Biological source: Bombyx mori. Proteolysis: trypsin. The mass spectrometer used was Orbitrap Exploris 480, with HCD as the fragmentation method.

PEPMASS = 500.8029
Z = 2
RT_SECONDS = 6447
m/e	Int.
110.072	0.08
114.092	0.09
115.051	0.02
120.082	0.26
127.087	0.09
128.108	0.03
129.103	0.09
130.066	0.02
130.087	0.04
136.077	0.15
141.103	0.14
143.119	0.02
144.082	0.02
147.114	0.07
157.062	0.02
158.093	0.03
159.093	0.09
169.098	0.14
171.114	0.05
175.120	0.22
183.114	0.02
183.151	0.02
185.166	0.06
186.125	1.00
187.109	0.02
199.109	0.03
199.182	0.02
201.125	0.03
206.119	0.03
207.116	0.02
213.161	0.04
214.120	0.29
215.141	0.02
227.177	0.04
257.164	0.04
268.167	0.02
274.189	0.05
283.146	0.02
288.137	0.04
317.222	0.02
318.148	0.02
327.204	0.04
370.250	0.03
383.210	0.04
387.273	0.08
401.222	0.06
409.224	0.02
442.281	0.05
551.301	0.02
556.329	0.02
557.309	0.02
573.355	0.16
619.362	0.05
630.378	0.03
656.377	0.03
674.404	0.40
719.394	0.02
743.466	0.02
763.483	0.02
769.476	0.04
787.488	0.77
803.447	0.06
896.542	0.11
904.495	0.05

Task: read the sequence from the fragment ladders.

Since the precursor at m/z 500.8029 has charge 2+, its neutral mass is 999.591 Da.

Stepping through the y ions from the C-terminus, beginning from water plus a proton (19.018):
y1 175.120: +156.102 = R
y2 274.189: +99.069 = V
y3 387.273: +113.084 = L/I
y4 573.355: +186.082 = W
y5 674.404: +101.049 = T
y6 787.488: +113.084 = L/I
Intact peptide (MH+) less the final y ion: 213.11 = a gap that could be G + R, or N + V

The b ladder begins at 1.007 (a proton) and is read from the N-terminus:
b2 214.120: +213.113 = a gap that could be G + R, or N + V
b3 327.204: +113.084 = L/I

Reading, N- to C-terminus: (213.113 Da)LTWLVR (unresolved stretches are given as masses). L stands for leucine or isoleucine, which have the same mass.

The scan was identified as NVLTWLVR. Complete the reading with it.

213.113: NV, 213.111 by calculation
Its calculated mass is 999.587 Da, and the precursor gives 999.591.

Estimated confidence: 0.99
Assignments: 158.09 y1-NH3, 159.09 immonium W, 175.12 y1, 185.17 VL-CO internal, 186.13 a2, 213.16 VL internal, 214.12 b2, 215.14 LT internal, 257.16 y2-NH3, 274.19 y2, 288.14 TW internal, 327.20 b3, 370.25 y3-NH3, 383.21 LTW-H2O internal, 387.27 y3, 401.22 LTW internal, 556.33 y4-NH3, 573.36 y4, 674.40 y5, 769.48 y6-H2O, 787.49 y6